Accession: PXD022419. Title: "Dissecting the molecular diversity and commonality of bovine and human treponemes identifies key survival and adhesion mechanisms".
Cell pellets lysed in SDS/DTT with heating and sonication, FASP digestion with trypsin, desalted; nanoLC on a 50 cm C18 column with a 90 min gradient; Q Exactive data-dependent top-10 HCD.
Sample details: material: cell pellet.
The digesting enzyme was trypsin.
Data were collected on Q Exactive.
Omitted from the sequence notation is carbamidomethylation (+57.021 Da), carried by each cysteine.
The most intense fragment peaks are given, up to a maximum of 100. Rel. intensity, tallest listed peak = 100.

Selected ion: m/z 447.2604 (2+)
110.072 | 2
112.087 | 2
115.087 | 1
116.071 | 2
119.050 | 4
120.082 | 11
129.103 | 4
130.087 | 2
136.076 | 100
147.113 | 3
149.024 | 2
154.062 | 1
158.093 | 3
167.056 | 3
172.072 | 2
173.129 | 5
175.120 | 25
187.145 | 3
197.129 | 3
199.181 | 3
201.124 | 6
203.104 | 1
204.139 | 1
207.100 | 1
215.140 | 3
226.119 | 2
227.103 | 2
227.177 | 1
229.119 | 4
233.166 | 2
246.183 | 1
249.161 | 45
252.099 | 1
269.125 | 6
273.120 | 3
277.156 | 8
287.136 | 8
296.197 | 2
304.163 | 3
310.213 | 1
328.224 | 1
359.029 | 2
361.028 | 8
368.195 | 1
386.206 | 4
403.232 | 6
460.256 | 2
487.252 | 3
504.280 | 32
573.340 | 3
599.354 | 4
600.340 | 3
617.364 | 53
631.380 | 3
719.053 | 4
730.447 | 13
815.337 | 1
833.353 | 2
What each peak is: y1 +R (175.120); y2 +E (304.163); y3 +V (403.232); y4 +T (504.280); y5 +I (617.364); y6 +L (730.447); b2 +YL (277.156); y1-NH3 (158.093); y2-NH3 (287.136); y3-NH3 (386.206); y4-NH3 (487.252); y5-H2O (599.354); y5-NH3 (600.340); a2 (249.161); int(TV-CO) (173.129); int(IT-CO) (187.145); int(IT-H2O) (197.129); int(LI-CO) (199.181); int(TV) (201.124); int(IT) (215.140); int(LI) (227.177); int(VE) (229.119); int(LIT-H2O) (310.213); int(LIT) (328.224); immonium R-NH3 (112.087); immonium Y (136.076)
Hits:
* YLITVER | 99%
Modifications: none; Chemical formula: C41H68N10O12; Theoretical neutral mass: 892.5018 Da; Precursor error: +5.0 ppm; Backbone bonds with an ion: 6 of 6; Neutral mass: 892.506 Da; Stretches of unproven order: none